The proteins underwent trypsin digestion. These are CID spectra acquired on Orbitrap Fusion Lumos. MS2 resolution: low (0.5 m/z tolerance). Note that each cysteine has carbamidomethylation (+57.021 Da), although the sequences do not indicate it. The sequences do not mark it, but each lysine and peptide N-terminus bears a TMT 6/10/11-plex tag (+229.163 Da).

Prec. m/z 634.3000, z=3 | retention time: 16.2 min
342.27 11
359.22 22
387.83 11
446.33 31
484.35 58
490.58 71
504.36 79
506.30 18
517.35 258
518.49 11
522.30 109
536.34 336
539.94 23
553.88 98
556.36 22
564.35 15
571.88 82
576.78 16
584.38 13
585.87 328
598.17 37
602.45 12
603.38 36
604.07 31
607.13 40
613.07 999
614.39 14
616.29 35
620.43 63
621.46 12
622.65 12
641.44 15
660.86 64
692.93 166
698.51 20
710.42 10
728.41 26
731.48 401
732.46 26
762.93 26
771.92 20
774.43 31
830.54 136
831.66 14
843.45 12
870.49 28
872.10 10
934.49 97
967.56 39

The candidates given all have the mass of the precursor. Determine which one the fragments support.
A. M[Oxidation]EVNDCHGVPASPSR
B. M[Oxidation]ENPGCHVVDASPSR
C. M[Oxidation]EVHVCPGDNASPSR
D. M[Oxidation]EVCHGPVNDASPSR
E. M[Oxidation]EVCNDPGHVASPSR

Answer: B

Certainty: 0.99
Assigned peaks:
m/z 446.33: y4
m/z 484.35: y9^2
m/z 517.35: y5
m/z 518.49: y5+i
m/z 536.34: b7^2
m/z 585.87: b8^2
m/z 603.38: b3-17
m/z 620.43: b3
m/z 621.46: b3+i
m/z 692.93: b10^2
m/z 698.51: y13^2
m/z 728.41: b11^2
m/z 731.48: y7
m/z 732.46: y7+i
m/z 774.43: b5
m/z 830.54: y8
m/z 831.66: y8+i
m/z 934.49: b6
m/z 967.56: y9